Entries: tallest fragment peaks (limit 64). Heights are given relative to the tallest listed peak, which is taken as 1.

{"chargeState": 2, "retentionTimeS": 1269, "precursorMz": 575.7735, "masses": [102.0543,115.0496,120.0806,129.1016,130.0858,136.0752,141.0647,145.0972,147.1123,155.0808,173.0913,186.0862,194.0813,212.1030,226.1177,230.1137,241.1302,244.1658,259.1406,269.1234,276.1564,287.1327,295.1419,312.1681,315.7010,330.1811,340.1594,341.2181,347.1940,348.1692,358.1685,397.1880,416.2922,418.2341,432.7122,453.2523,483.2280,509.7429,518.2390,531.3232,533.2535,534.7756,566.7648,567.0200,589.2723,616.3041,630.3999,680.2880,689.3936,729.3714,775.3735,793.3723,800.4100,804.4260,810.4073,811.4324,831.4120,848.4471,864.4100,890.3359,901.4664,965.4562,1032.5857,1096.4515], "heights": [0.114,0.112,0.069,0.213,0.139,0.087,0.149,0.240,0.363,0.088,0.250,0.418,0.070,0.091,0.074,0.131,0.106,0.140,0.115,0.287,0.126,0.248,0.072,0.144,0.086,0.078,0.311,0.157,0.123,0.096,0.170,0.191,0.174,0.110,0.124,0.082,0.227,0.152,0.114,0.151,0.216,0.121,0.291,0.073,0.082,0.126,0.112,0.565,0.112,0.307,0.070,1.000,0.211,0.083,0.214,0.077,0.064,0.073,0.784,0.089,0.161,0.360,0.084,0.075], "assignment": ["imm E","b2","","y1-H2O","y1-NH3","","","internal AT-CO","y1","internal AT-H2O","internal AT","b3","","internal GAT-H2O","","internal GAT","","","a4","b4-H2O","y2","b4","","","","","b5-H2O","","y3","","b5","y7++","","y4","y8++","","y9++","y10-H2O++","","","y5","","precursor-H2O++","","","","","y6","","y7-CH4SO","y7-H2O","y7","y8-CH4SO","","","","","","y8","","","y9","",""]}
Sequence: GGATALM[Oxidation]DAAEK, probability 99%
Calculated mass: 1149.5336 Da | Error: -1.0 ppm | Cleavages seen: 10 of 11 | Taxon: Homo sapiens | Measured neutral mass: 1149.532 Da | Order not shown by the fragments: none

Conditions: The biological source of the sample is Homo sapiens. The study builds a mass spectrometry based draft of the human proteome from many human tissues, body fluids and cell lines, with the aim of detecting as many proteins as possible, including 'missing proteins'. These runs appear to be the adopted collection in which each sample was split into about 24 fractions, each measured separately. Proteins were digested with trypsin. Frag. method: HCD.